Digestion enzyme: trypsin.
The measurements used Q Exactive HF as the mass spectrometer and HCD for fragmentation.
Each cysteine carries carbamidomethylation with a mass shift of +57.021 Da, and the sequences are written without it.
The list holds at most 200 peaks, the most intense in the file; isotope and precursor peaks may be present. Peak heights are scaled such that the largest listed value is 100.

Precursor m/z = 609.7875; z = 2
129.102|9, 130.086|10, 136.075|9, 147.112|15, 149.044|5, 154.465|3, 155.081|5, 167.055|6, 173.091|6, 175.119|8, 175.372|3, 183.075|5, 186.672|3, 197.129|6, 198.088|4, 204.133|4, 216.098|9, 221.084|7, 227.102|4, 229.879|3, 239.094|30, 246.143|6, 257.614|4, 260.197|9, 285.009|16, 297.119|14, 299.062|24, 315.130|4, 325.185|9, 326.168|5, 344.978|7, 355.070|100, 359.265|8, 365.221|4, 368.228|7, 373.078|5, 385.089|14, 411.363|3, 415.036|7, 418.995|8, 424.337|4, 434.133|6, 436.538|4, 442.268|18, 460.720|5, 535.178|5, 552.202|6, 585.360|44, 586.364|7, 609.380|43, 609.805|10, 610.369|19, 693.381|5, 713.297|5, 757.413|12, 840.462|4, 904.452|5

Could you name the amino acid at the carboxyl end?
Lysine, i.e. K.

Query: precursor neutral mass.
1217.560 Da, calculated as (m/z − 1.00728) × 2.

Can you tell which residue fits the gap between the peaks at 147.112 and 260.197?
That is a gap of 113.085, so it matches leucine or isoleucine (L/I) (residue mass 113.084).

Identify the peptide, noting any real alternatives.
  EANM(ox)GDPEVLK - firm, 99%

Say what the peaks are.
y1-H2O at 129.102, y1-NH3 at 130.086, y1 at 147.112, a2 at 173.091, b2-H2O at 183.075, y2 at 260.197, b3-H2O at 297.119, b3 at 315.130, int PEV at 326.168, y3 at 359.265, int NM(ox)GD at 434.133, y5 at 585.360, y5 13C at 586.364, y7 at 757.413, y8 at 904.452

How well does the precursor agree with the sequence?
The error is +0.5 ppm, given a calculated m/z of 609.7872.

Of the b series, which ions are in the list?
b3.